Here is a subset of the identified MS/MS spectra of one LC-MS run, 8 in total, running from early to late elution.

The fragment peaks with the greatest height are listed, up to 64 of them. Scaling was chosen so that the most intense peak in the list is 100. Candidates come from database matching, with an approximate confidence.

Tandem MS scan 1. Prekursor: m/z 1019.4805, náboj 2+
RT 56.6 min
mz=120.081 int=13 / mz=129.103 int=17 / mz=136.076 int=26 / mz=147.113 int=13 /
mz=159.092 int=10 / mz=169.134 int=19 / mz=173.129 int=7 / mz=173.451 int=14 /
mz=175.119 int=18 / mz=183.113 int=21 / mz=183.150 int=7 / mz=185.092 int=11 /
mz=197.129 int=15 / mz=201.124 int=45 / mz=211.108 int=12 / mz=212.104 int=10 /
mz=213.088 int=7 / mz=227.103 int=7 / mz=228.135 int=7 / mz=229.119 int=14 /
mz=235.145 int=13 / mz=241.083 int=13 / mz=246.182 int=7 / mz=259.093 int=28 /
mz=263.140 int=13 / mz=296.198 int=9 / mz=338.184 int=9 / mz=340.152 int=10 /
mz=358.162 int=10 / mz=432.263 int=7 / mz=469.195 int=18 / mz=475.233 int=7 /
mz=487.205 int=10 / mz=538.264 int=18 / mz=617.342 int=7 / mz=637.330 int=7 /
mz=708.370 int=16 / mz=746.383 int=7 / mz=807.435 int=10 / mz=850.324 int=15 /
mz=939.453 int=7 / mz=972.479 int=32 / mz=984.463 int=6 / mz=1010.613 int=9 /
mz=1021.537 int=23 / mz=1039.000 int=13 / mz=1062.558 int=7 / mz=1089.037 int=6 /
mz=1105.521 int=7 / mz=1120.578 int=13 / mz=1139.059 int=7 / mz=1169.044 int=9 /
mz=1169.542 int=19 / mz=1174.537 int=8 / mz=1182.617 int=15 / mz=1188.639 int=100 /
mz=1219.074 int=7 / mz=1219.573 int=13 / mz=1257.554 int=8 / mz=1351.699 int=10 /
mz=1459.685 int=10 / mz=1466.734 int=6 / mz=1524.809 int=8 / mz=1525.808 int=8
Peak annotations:
1188.639,y11
136.076,imm(Y)
175.119,y1
538.264,y4
708.370,y6
850.324,b8
1351.699,y12
807.435,y7
338.184,y2
637.330,y5
Shortlist:
- AADGEENYPGNLVAVAEYR, 0.90
Precursor mass error: +1.2 ppm
Explained intensity: 26%
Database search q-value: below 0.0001

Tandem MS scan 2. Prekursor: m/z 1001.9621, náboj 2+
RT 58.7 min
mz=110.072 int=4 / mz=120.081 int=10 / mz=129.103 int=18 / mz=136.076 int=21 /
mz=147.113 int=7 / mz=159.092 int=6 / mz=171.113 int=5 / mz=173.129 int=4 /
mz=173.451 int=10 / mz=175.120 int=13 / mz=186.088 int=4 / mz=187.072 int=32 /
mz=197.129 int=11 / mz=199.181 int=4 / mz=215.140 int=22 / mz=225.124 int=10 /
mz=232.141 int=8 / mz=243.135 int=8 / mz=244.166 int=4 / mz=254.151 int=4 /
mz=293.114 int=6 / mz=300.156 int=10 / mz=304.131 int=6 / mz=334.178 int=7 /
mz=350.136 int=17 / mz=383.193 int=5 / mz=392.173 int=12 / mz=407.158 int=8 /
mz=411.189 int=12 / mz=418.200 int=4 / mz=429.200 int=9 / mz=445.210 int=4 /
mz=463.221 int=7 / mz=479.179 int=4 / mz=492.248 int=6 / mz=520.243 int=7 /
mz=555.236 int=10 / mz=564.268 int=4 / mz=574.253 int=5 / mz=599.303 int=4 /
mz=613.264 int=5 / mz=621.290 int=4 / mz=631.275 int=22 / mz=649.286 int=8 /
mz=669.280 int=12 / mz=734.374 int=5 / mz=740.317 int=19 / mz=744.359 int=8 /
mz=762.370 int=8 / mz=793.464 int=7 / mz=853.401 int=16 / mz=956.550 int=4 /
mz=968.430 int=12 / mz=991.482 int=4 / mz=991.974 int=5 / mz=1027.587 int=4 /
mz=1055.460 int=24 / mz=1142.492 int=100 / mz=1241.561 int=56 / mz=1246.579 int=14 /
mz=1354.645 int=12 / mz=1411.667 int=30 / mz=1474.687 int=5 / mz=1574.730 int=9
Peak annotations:
1142.492,y10
1241.561,y11
187.072,internal GE
1411.667,y13
1055.460,y9
215.140,a2
631.275,b6-H2O
136.076,imm(Y)
740.317,y6
350.136,internal GEY
853.401,y7
175.120,y1
411.189,b4-H2O
968.430,y8
669.280,y5
1354.645,y12
392.173,y3
300.156,b3
225.124,b2-H2O
555.236,y4
1574.730,y14
429.200,b4
649.286,b6
243.135,b2
744.359,b7-H2O
407.158,internal GEYG
762.370,b7
232.141,y2
463.221,internal IGEY
334.178,internal YGL
293.114,internal EY
734.374,a7
574.253,b5-H2O
171.113,internal IG
621.290,y11++
186.088,internal AN
Shortlist:
- EIGEYGLVSSDIANYC[Carbamidomethyl]GR, 0.99
Precursor mass error: -0.3 ppm
Explained intensity: 77%
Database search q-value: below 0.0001

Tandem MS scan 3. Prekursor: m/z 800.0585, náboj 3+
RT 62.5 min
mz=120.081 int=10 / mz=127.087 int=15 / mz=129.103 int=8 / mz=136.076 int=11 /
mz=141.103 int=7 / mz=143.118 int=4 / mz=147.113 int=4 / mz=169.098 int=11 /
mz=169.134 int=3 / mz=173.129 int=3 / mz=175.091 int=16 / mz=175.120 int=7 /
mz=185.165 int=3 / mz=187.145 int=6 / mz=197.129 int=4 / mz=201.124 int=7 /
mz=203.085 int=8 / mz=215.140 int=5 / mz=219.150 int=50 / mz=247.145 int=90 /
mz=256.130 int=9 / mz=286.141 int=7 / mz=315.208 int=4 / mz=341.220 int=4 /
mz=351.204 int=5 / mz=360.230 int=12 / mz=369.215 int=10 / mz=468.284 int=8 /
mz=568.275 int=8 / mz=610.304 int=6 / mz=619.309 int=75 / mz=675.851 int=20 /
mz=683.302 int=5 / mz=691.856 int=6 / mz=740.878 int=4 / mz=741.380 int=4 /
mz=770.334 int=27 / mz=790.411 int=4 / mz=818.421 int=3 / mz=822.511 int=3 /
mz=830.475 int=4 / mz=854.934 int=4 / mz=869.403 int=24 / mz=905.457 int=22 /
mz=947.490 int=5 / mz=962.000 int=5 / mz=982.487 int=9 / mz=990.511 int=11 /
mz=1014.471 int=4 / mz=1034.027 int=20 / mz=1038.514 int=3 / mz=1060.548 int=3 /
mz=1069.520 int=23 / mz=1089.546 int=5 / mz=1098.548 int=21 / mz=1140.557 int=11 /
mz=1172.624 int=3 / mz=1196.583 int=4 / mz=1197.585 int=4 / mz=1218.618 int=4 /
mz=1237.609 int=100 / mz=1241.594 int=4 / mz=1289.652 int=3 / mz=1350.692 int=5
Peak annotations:
905.457,y15++
1098.548,y19++
1034.027,y18++
175.091,a2
136.076,imm(Y)
990.511,y17++
120.081,imm(F)
203.085,b2
175.120,y1
1089.546,y19-H2O++
962.000,y16++
854.934,y14++
790.411,y13++
741.380,y12++ M+1
740.878,y12++
Shortlist:
- AMESGITEVVFDRNGYLFHGR, 0.90
Precursor mass error: +0.0 ppm
Explained intensity: 19%
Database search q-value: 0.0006

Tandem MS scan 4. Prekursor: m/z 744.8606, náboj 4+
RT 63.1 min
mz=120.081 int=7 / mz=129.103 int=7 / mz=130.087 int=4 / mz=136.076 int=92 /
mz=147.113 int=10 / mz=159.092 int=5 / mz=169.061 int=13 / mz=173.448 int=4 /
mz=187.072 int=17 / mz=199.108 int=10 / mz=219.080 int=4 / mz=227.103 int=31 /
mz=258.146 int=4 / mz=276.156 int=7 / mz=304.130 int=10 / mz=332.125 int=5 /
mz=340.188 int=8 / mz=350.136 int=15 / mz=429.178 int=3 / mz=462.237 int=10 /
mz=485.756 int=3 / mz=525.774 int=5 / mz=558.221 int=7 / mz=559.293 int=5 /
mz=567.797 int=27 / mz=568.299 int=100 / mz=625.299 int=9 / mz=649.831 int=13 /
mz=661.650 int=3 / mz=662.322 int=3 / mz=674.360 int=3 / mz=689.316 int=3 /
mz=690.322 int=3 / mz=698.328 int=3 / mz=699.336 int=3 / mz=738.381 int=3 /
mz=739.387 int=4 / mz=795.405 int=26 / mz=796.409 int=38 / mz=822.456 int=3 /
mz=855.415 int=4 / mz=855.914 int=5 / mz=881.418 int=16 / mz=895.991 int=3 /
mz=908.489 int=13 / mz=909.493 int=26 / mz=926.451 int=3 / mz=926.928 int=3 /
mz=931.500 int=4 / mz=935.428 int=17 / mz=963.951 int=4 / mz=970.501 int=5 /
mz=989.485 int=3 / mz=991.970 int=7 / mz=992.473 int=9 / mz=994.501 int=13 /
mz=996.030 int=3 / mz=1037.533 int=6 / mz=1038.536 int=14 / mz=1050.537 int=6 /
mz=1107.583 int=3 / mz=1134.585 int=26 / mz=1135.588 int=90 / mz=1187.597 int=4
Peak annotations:
136.076,imm(Y)
935.428,y16++
881.418,b7
350.136,internal YGE
994.501,b8
992.473,y17++ M+1
120.081,imm(F)
991.970,y17++
1050.537,y9
525.774,y9++
855.914,y15++ M+1
332.125,internal YGE-H2O
855.415,y15++
963.951,b16++
1187.597,y10
1107.583,b9
661.650,y17+++
698.328,y5
Shortlist:
- FREVYGEIIC[Carbamidomethyl]DGNHVHPAAINDFFR, 0.90
Precursor mass error: -0.1 ppm
Explained intensity: 27%
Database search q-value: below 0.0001

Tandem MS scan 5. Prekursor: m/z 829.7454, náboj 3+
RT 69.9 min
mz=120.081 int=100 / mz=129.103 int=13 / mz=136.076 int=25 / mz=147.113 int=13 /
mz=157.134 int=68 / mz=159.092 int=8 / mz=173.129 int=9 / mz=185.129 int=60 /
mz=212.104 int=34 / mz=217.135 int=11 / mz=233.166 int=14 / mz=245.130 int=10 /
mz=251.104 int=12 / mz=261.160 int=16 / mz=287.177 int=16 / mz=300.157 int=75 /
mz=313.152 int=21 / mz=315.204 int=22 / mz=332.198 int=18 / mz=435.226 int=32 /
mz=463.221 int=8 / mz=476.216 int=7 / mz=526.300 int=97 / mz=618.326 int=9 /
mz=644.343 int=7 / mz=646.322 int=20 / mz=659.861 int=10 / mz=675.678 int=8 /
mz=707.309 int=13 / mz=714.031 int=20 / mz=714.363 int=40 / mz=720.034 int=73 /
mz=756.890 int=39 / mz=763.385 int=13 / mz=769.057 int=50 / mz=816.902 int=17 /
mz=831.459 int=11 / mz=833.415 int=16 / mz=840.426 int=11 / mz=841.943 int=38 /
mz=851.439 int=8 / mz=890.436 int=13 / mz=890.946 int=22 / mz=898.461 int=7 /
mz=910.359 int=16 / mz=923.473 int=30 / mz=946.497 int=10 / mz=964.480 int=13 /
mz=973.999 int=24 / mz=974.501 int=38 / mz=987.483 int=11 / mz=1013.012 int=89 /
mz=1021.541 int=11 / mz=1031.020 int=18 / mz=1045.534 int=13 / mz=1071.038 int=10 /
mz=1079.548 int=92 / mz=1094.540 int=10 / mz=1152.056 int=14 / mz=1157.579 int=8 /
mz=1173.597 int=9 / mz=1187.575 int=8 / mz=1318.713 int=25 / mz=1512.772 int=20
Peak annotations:
120.081,imm(F)
1013.012,y18++
300.157,b3
157.134,a2
185.129,b2
435.226,a4
1318.713,y12
136.076,imm(Y)
890.946,y16++
1152.056,y20++
147.113,y1
707.309,internal PFTTME
129.103,y1-H2O
964.480,y17++
1021.541,y9
840.426,y15++
1094.540,y19++
659.861,y12++
1187.575,y21++
851.439,y7
463.221,b4
Shortlist:
- IADYPFTTMEPSLGIVNYRGDK, 0.99
Precursor mass error: -0.3 ppm
Explained intensity: 39%
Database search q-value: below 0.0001

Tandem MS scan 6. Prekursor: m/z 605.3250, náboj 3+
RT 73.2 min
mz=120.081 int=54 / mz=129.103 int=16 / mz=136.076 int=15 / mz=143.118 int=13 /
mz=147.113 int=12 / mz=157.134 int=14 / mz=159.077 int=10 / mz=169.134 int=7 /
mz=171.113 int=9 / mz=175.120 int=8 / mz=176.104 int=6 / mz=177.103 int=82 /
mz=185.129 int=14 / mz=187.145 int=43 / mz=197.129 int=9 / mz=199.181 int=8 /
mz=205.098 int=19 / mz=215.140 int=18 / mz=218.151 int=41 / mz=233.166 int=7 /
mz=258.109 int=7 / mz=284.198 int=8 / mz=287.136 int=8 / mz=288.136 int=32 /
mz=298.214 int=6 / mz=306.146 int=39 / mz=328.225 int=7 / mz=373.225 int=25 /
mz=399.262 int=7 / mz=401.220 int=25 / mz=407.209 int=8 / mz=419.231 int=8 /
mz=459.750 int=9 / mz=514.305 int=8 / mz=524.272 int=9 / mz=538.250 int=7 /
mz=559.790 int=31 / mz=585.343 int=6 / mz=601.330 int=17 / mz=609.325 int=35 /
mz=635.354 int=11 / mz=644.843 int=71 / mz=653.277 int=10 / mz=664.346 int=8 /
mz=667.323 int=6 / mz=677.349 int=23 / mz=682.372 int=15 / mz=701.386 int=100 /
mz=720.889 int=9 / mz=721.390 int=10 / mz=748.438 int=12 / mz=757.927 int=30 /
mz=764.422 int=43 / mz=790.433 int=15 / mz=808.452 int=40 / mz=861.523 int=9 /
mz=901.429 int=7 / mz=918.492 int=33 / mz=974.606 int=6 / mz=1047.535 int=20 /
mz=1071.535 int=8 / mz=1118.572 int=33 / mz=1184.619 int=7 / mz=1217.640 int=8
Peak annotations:
120.081,imm(F)
764.422,y13++
136.076,imm(Y)
748.438,y6
635.354,y5
159.077,b2
861.523,y7
287.136,b3
175.120,y1
974.606,y8
Shortlist:
- TGQPDFGHIIISYIPR, 0.90
Precursor mass error: +0.5 ppm
Explained intensity: 14%
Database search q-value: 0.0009

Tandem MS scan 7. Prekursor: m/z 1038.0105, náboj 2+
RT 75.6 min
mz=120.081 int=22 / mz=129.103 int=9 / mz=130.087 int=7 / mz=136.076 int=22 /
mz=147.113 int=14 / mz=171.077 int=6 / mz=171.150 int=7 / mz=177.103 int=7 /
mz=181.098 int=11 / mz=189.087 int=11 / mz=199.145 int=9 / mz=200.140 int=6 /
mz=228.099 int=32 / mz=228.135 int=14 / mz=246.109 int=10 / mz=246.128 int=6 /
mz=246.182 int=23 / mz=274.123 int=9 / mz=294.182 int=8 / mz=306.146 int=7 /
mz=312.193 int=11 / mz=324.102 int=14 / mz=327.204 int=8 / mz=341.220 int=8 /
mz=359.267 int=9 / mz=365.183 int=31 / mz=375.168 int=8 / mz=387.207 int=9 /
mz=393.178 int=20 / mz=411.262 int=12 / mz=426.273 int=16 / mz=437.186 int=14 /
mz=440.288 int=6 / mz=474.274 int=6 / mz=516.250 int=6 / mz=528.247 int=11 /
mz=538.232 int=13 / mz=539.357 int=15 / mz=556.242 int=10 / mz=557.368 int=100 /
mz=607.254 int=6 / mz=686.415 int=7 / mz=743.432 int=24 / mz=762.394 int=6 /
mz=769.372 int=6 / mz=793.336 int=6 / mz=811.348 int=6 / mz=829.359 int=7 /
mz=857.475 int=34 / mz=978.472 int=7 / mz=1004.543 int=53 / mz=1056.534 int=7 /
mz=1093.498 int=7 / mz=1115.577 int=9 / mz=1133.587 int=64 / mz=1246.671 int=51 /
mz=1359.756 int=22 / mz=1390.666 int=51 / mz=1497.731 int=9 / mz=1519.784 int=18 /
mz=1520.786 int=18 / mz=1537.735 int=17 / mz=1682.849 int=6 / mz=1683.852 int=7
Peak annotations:
557.368,y5
1133.587,y10
1004.543,y9
1246.671,y11
857.475,y8
228.099,b3-H2O
365.183,a4
743.432,y7
246.182,y2
1359.756,y12
120.081,imm(F)
136.076,imm(Y)
393.178,b4
1520.786,y13 M+1
1519.784,y13
539.357,y5-H2O
147.113,y1
324.102,internal YC[Carbamidomethyl]
437.186,internal YC[Carbamidomethyl]L
538.232,b5-H2O
411.262,internal PTIV
312.193,internal PTI
528.247,a5
189.087,b2
246.109,b3
556.242,b5
129.103,y1-H2O
274.123,internal C[Carbamidomethyl]L
1115.577,y10-H2O
359.267,y3
387.207,internal C[Carbamidomethyl]LL
294.182,internal PTI-H2O
375.168,b4-H2O
1683.852,y14 M+1
829.359,b7
686.415,y6
306.146,internal TGF
130.087,y1-NH3
171.077,b2-H2O
246.128,internal C[Carbamidomethyl]L-CO
1682.849,y14
516.250,internal C[Carbamidomethyl]LLE
811.348,b7-H2O
Shortlist:
- STGFYC[Carbamidomethyl]LLEFNGEPTIVK, 0.99
Precursor mass error: -0.8 ppm
Explained intensity: 78%
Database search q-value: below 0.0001
Probable co-eluting peptide: VVLNIFPSLDTDVC[Carbamidomethyl]AASVR (2+, m/z 1038.54): b2 199.145, b4 426.273, y7 762.394, y9 978.472, y10 1093.498, y13 1390.666, y14 1537.735

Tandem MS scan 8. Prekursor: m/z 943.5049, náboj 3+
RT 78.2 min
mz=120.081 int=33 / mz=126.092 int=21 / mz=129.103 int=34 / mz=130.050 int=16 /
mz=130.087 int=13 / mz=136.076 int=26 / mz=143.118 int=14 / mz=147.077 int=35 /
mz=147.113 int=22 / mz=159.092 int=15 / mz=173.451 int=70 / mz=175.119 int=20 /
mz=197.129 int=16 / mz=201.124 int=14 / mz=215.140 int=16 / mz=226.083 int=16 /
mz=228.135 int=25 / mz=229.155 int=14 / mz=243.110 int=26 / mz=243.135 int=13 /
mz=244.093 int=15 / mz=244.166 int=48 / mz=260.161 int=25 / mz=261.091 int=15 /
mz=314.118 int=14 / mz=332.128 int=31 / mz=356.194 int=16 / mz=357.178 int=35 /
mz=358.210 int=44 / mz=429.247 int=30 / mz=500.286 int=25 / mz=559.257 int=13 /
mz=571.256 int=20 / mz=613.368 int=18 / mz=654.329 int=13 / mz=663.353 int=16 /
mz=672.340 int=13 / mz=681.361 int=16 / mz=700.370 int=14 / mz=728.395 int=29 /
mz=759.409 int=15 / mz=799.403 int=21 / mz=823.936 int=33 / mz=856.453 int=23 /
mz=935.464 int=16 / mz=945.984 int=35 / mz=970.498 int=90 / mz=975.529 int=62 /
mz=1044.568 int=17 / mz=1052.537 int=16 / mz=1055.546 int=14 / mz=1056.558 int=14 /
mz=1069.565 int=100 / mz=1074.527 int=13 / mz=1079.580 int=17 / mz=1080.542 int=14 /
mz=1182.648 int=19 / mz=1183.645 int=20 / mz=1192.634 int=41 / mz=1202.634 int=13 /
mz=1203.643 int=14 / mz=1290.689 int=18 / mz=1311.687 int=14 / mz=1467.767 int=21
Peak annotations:
1069.565,y10
970.498,y9
244.166,y2
358.210,y3
357.178,internal INE
129.103,y1-H2O
120.081,imm(F)
823.936,b14++
332.128,b3
429.247,y4
728.395,y7
243.110,internal NQ
500.286,y5
228.135,internal IN
856.453,y8
147.113,y1
1183.645,y21-H2O++
1182.648,y11
613.368,y6
1290.689,b11
1052.537,y10-NH3
226.083,internal NE-H2O
215.140,internal EI-CO
759.409,b13++
261.091,b2
244.093,internal NE
314.118,b3-H2O
1311.687,y12
700.370,internal PFVINE
672.340,b6
559.257,b5
243.135,internal EI
130.087,y1-NH3
654.329,b6-H2O
Shortlist:
- EMAINLFKPFVINEIVNQDLAANPK, 0.99
Precursor mass error: -0.5 ppm
Explained intensity: 57%
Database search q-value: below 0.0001

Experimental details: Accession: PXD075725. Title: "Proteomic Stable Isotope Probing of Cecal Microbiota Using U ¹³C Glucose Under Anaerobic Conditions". Proteins extracted from anaerobic cultures, FASP trypsin digestion (30 kDa filters), desalted; 1 µg peptides on XSelect CSH C18 nanoLC, 90 min gradient, Orbitrap Fusion DDA, HCD MS2 at 30,000 resolution, 5 m/z isolation window. Sample details: organism: mouse cecal microbiota; treatment: 100% U-13C glucose labelling; medium: deoxygenated M9 medium with 0.3 g/L sodium thioglycolate; setting: anaerobic incubation. The protein sample was treated with trypsin for digestion. MS2 spectra: HCD, acquired on Orbitrap Fusion Lumos.